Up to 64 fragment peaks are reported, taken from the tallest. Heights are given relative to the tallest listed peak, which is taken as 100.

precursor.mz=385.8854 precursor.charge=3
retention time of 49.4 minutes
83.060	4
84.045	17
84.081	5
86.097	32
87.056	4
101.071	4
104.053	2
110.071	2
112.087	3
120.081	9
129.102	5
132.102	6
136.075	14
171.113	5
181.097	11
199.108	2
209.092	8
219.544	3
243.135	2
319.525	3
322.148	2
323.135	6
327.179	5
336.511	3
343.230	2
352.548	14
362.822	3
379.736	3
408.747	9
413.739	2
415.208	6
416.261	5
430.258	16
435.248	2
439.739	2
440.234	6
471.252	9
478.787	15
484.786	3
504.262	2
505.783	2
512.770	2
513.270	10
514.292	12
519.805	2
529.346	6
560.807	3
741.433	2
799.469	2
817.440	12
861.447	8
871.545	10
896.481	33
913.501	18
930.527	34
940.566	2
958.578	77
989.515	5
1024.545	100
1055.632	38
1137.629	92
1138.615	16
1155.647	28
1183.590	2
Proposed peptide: QPNMRLRQL (99%)
Formula: C48H86N18O13S
Calculated monoisotopic mass: 1154.6342 Da
Precursor error: +0.1 ppm
Share of listed intensity explained: 45%
Precursor neutral mass: 1154.634 Da
Stretches of unproven order: none
What each peak is: imm. Q-NH3 84.045 | imm. L/I 86.097 | imm. N 87.056 | a1 101.071 | imm. M 104.053 | imm. R-NH3 112.087 | y1 132.102 | b2-NH3 209.092 | y2-NH3 243.135 | b3-H2O 322.148 | b3-NH3 323.135 | y5(2+) 343.230 | y6(2+) 408.747 | y3 416.261 | b7-H2O(2+) 439.739 | b7-NH3(2+) 440.234 | b8-NH3(2+) 504.262 | y8-NH3(2+) 505.783 | b8(2+) 512.770 | y8(2+) 514.292 | y4 529.346 | y6-NH3 799.469 | b7 896.481 | y7-NH3 913.501 | y7 930.527 | b8 1024.545 | prec 1155.647

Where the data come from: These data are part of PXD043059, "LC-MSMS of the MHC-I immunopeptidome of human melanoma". Taxonomy: Homo sapiens. Sample conditions: extract: MHC class I immunoprecipitated peptides. The experiment did not involve protease digestion of the sample. Acquisition instrument: orbitrap.